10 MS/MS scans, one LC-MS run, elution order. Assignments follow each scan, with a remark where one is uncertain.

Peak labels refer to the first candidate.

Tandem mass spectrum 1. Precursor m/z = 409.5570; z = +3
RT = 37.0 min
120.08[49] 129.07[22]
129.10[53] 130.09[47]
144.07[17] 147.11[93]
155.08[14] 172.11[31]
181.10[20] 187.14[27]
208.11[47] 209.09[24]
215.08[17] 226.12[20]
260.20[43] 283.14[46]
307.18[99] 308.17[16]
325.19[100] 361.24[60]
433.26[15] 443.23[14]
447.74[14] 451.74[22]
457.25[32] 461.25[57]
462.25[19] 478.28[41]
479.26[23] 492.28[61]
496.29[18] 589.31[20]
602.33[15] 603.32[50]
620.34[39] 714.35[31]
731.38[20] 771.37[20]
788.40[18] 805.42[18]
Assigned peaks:
- y1+ +K, 147.11
- y2+ +L, 260.20
- y3+ +T, 361.24
- y4+ +M, 492.28
- y5+ +Q, 620.34
- y7+ +GQ, 805.42
- y8++ +P, 451.74
- b2+ +QP, 226.12
- b3+ +V, 325.19
- b5+ +PG, 479.26
- y1-H2O+, 129.10
- y1-NH3+, 130.09
- y5-H2O+, 602.33
- y5-NH3+, 603.32
- y6-NH3+, 731.38
- y7-NH3+, 788.40
- y8-NH3++, 443.23
- b2-H2O+, 208.11
- b2-NH3+, 209.09
- b3-H2O+, 307.18
- b5-H2O+, 461.25
- b6-H2O+, 589.31
- PG internal, 155.08
- PGQ internal, 283.14
Rank 1: QPVPGQQMTLK, confident

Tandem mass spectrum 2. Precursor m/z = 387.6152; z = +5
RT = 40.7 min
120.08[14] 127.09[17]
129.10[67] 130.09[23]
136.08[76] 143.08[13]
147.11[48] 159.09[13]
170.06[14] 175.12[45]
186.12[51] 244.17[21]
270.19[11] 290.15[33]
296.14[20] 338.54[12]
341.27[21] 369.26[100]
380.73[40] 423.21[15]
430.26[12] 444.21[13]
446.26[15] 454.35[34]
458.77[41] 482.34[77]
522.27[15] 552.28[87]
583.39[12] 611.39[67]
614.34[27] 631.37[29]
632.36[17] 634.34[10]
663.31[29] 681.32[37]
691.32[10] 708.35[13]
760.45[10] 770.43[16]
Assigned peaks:
- y1+ +K, 147.11
- y6+, 760.45
- y6++, 380.73
- y7++ +V, 430.26
- y8++ +G, 458.77
- y9+++ +P, 338.54
- y1-H2O+, 129.10
- y1-NH3+, 130.09
- a2+, 186.12
- imm W, 159.09
Rank 1: NVWVHLDGPGVTRPMKK, fairly confident
Further peaks fit a co-eluting peptide: RIVIEYVDR/3 at m/z 388.22, with y1+ 175.12, b2+ 270.19, y2+ 290.15, b3+ 369.26, b4+ 482.34, y4+ 552.28, b5+ 611.39, y5+ 681.32

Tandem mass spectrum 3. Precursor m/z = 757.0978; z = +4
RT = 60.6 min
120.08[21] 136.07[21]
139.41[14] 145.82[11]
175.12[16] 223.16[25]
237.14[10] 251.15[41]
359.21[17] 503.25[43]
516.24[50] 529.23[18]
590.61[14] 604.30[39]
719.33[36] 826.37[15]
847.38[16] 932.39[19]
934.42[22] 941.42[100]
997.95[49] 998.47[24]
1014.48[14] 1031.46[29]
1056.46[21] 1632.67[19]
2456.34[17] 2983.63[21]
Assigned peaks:
- y1+ +R, 175.12
- y3+ +PS, 359.21
- y5+ +GS, 503.25
- y6+ +T, 604.30
- y7+ +D, 719.33
- y8+ +Q, 847.38
- y9+ +S, 934.42
- y10+ +P, 1031.46
- y10++, 516.24
- b2+ +HL, 251.15
- b8+, 826.37
- b17++, 941.42
- b18++ +L, 997.95
- b17-H2O++, 932.39
- a2+, 223.16
- PSQDT internal, 529.23
Rank 1: HLSQDTGSPSGMRPWEDLPSQDTGSPSR, fairly confident

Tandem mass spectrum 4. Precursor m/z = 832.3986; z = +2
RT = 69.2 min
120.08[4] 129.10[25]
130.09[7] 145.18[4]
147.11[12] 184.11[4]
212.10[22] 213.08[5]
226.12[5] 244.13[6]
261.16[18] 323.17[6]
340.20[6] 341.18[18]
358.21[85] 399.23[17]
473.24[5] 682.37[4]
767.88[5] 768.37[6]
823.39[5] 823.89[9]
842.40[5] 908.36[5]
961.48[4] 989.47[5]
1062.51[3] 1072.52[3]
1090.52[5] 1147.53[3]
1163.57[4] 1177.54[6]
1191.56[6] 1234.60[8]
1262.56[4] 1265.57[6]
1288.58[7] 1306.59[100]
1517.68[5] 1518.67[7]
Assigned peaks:
- y1+ +K, 147.11
- y2+ +N, 261.16
- y3+ +P, 358.21
- y4+ +D, 473.24
- y10+, 1265.57
- y12++ +LR, 767.88
- b3+ +ELR, 399.23
- b5+ +PW, 682.37
- b6+ +C[+57.0215], 842.40
- b7+ +F, 989.47
- b8+ +T, 1090.52
- b9+ +T, 1191.56
- b10+ +D, 1306.59
- b12+ +PN, 1517.68
- y1-H2O+, 129.10
- y1-NH3+, 130.09
- y2-NH3+, 244.13
- y3-H2O+, 340.20
- y3-NH3+, 341.18
- b10-H2O+, 1288.58
- a9+, 1163.57
- parent-H2O++, 823.39
- parent-NH3++, 823.89
- PN-CO internal, 184.11
- PN internal, 212.10
- DP internal, 213.08
- imm F, 120.08
- y12++ isotope, 768.37
- b12+ isotope, 1518.67
Rank 1: ELRPWC[+57.0215]FTTDPNK, confident

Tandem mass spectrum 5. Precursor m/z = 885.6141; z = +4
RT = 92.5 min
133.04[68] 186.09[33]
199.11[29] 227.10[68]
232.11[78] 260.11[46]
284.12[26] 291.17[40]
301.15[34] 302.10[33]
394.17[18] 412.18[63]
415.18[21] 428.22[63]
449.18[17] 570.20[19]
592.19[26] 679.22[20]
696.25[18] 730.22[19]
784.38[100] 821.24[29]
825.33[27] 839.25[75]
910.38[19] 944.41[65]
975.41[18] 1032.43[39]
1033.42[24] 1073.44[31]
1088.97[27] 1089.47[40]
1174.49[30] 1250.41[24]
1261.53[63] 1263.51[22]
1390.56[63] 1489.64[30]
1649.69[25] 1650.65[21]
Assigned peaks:
- y3+ +SGK, 291.17
- y4+ +H, 428.22
- y7+ +PC[+57.0215]V, 784.38
- y8+ +C[+57.0215], 944.41
- y9+ +E, 1073.44
- y10+ +T, 1174.49
- y11+ +S, 1261.53
- y12+ +E, 1390.56
- y13+ +V, 1489.64
- y14+ +C[+57.0215], 1649.69
- y14++, 825.33
- y16++ +GL, 910.38
- y18++ +DE, 1032.43
- y19++ +L, 1088.97
- b2+ +C[+57.0215]V, 260.11
- b5+ +DGC[+57.0215], 592.19
- b6+ +S, 679.22
- b7+ +C[+57.0215], 839.25
- b11+, 1250.41
- b7-H2O+, 821.24
- a1+, 133.04
- a2+, 232.11
- GQ internal, 186.09
- PE-CO internal, 199.11
- PE internal, 227.10
- PEG internal, 284.12
- DEG internal, 302.10
- PEGQ internal, 412.18
- LDEG internal, 415.18
- y19++ isotope, 1089.47
Rank 1: C[+57.0215]VDGC[+57.0215]SC[+57.0215]PEGQLLDEGLC[+57.0215]VESTEC[+57.0215]PC[+57.0215]VHSGK, confident

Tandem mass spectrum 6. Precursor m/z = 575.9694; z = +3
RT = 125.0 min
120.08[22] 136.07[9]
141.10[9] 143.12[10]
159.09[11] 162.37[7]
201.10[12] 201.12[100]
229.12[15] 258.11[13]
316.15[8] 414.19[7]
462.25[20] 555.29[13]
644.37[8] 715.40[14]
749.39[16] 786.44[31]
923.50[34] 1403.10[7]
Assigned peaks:
- y5+, 644.37
- y6+ +A, 715.40
- y7+ +A, 786.44
- y8+ +H, 923.50
- y8++, 462.25
- y9++ +W, 555.29
- y13++, 749.39
- b2+ +DL, 229.12
- b3+ +S, 316.15
- a2+, 201.12
- imm W, 159.09
Rank 1: DLSSTLWHAAIEINR, confident

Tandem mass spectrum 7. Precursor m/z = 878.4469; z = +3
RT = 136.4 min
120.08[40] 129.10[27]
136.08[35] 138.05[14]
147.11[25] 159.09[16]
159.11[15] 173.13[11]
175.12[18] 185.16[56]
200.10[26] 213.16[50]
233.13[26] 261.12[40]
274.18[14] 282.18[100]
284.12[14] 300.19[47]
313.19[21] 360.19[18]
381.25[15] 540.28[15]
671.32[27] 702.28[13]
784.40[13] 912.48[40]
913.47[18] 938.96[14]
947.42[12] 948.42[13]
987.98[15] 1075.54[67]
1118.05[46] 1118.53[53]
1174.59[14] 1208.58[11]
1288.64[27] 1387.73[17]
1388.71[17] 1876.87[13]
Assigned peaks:
- y1+ +R, 175.12
- y2+ +V, 274.18
- y4+ +HE, 540.28
- y5+ +M, 671.32
- y6+ +I, 784.40
- y8+ +GA, 912.48
- y9+ +Y, 1075.54
- y10+ +V, 1174.59
- y11+ +N, 1288.64
- y12+ +V, 1387.73
- y18++, 987.98
- y20++ +PY, 1118.05
- b2+ +LV, 213.16
- b3+ +S, 300.19
- b3-H2O+, 282.18
- b4-H2O+, 381.25
- a2+, 185.16
- PY-CO internal, 233.13
- PY internal, 261.12
- VNV internal, 313.19
- VPY internal, 360.19
- imm Y, 136.08
Rank 1: LVSVPYVGGNMEVNVYGAIMHEVR, confident

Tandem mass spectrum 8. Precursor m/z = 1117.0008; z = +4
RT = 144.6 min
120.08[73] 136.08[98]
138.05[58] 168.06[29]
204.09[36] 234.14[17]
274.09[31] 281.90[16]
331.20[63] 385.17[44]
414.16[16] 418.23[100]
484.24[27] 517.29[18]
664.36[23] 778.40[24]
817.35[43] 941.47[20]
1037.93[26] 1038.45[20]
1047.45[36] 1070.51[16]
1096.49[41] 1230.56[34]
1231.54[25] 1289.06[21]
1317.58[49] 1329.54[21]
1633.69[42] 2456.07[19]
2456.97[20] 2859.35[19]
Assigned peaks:
- y2+ +SK, 234.14
- y3+ +P, 331.20
- y4+ +S, 418.23
- y5+ +V, 517.29
- y6+ +F, 664.36
- y7+ +N, 778.40
- y8+ +Y, 941.47
- y9+ +E, 1070.51
- y10+ +C[+57.0215], 1230.56
- y11+ +S, 1317.58
- y17++, 1038.45
- b13+, 1633.69
- b13++, 817.35
- b18++, 1096.49
- PTGE internal, 385.17
- YYS internal, 414.16
- PTGEV internal, 484.24
- imm F, 120.08
- imm Y, 136.08
Rank 1: IHHGFLYDEEDYNPFSQVPTGEVFYYSC[+57.0215]EYNFVSPSK, fairly confident

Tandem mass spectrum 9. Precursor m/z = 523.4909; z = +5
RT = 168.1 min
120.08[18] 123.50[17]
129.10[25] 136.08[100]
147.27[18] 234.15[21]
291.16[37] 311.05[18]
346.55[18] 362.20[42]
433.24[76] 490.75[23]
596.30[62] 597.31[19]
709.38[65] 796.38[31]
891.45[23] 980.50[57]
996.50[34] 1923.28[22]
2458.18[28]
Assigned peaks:
- y2+ +SK, 234.15
- y3+ +G, 291.16
- y4+ +A, 362.20
- y5+ +A, 433.24
- y6+ +Y, 596.30
- y7+ +L, 709.38
- y10+ +DTA, 996.50
- b7+, 796.38
- b9+ +LA, 980.50
- b9++, 490.75
- y1-H2O+, 129.10
- b8-H2O+, 891.45
- imm Y, 136.08
Rank 1: LHLETDSLALVALGALDTALYAAGSK, fairly confident

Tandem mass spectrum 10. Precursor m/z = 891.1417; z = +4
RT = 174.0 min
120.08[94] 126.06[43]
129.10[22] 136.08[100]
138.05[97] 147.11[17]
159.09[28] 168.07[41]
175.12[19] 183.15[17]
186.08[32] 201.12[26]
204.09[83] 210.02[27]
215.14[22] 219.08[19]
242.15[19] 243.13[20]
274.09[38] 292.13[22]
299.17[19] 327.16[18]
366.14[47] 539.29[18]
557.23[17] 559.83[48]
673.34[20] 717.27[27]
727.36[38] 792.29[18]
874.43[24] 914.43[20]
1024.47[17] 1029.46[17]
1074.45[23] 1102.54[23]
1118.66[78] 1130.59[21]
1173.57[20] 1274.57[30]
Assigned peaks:
- y1+ +R, 175.12
- y7+, 914.43
- y8+ +C[+57.0215], 1074.45
- y10+ +SL, 1274.57
- a2+, 219.08
- imm F, 120.08
- imm Y, 136.08
- imm W, 159.09
Rank 1: DMENLEDVFYQMIDESQSLSLC[+57.0215]GMVWEHR, tentative

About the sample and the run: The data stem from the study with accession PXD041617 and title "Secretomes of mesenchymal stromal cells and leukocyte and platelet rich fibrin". This sample is of Homo sapiens origin. The sample: material: L-PRF conditioned medium; extract: conditioned medium, 3 kDa ultrafiltration. Enzymatic digestion was performed using trypsin. Note that the data were acquired on LTQ Orbitrap Elite with HCD fragmentation.